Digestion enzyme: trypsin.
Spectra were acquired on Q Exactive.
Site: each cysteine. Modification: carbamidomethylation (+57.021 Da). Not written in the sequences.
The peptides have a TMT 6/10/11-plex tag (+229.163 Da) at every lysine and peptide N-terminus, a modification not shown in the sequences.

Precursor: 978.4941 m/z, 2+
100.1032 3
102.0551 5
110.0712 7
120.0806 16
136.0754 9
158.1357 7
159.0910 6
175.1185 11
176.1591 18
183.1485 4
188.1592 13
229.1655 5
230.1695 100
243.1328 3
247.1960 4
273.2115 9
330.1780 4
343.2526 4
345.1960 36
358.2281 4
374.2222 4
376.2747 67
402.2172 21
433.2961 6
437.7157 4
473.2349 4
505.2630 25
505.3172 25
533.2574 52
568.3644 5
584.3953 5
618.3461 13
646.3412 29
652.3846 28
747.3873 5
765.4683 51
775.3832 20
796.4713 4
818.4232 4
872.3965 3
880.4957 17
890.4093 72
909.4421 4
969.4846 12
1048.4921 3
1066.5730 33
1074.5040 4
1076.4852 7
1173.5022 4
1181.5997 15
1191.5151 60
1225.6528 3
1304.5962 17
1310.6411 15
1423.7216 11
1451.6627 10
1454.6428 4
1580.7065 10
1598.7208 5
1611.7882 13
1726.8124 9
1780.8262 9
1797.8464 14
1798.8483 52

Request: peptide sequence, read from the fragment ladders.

The precursor at m/z 978.4941 with charge 2+ has a neutral mass of 1954.974 Da.

Stepping through the y ions from the C-terminus, beginning from water plus a proton (19.018):
y1 376.2747: +357.2569 = K(+229.16)
y2 505.3172: +129.0425 = E
y3 652.3846: +147.0674 = F
y4 765.4683: +113.0837 = L/I
y5 880.4957: +115.0274 = D
y6 1066.5730: +186.0773 = W
y7 1181.5997: +115.0267 = D
y8 1310.6411: +129.0414 = E
y9 1423.7216: +113.0805 = L/I
y11 1611.7882: +188.0666 = perhaps G + M, or S + T (order unknown)
The whole peptide (MH+) lies 344.19 above the last y ion, matching D with the terminal +229.16

Start at 1.007 (a proton) and follow the b series from the N-terminus:
b1 345.1960: +344.1887 = D with the terminal +229.16
b2 402.2172: +57.0212 = G
b3 533.2574: +131.0402 = M
b4 646.3412: +113.0838 = L/I
b5 775.3832: +129.0420 = E
b6 890.4093: +115.0261 = D
b7 1076.4852: +186.0759 = W
b8 1191.5151: +115.0299 = D
b9 1304.5962: +113.0811 = L/I
b10 1451.6627: +147.0665 = F
b11 1580.7065: +129.0438 = E
Taking water and the last b ion from MH+ leaves 357.26 = K(+229.16)

The peptide comes out as DGMIEDWDLFEK, calculated mass 1954.975 Da. The mass differences alone cannot distinguish L from I.

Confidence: secure, 99%
Peaks accounted for:
376.2747: y1
505.3172: y2
652.3846: y3
765.4683: y4
880.4957: y5
1066.5730: y6
1181.5997: y7
1310.6411: y8
1423.7216: y9
1611.7882: y11
345.1960: b1
402.2172: b2
533.2574: b3
646.3412: b4
775.3832: b5
890.4093: b6
1076.4852: b7
1191.5151: b8
1304.5962: b9
1451.6627: b10
1580.7065: b11
872.3965: b6-H2O
1173.5022: b8-H2O
374.2222: a2
505.2630: a3
618.3461: a4
747.3873: a5
1048.4921: a7
969.4846: precursor-H2O 2+
243.1328: internal IE
102.0551: immonium E
120.0806: immonium F
159.0910: immonium W
230.1695: tag ion